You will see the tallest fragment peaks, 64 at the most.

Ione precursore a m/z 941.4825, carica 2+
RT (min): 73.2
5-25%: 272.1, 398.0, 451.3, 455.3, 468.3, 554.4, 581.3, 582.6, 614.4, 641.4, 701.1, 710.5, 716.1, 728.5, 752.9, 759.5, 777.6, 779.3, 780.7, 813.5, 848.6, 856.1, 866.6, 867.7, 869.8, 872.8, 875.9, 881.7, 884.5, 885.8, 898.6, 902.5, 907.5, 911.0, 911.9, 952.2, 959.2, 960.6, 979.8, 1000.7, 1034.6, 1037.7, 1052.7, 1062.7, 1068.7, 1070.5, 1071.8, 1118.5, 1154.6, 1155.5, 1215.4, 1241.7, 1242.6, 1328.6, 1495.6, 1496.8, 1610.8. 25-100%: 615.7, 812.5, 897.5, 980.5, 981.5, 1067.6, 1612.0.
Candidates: {"VVLLESSSSPAPADAADPR": "90%"}
Modified residues: none
Precursor error: +1.3 ppm
Bond coverage: 7 of 18
From protein: 4-coumarate--CoA ligase (LOC123093611, A0A3B6IYT7)
Protein positions: 156-174
Neutral mass: 1880.950 Da
Order taken from the database: V1-E5, P10-A11, P12-D17, P18-R19
Labelled peaks:
* 980.5 = y_10+
* 812.5 = y_8+
* 981.5 = y_10+ 13C
* 1067.6 = y_11+
* 272.1 = y_2+
* 1610.8 = b_17+
* 884.5 = b_9-H2O+
* 710.5 = b_7-H2O+
* 728.5 = b_7+
* 1154.6 = y_12+
* 813.5 = y_8+ 13C
* 1068.7 = y_11+ 13C
* 1241.7 = y_13+
* 1070.5 = b_11+
* 902.5 = b_9+
* 1155.5 = y_12+ 13C
* 1328.6 = y_14+
* 641.4 = b_6+
* 1052.7 = b_11-H2O+
* 1242.6 = y_13+ 13C
* 554.4 = b_5+

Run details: Species in the dataset: Triticum aestivum and [Pennisetum] glaucum subsp. monodii. The sample was digested using trypsin. Precursors were fragmented using CID; instrument: LTQ Orbitrap Elite. Fragment m/z values are accurate only to about 0.5.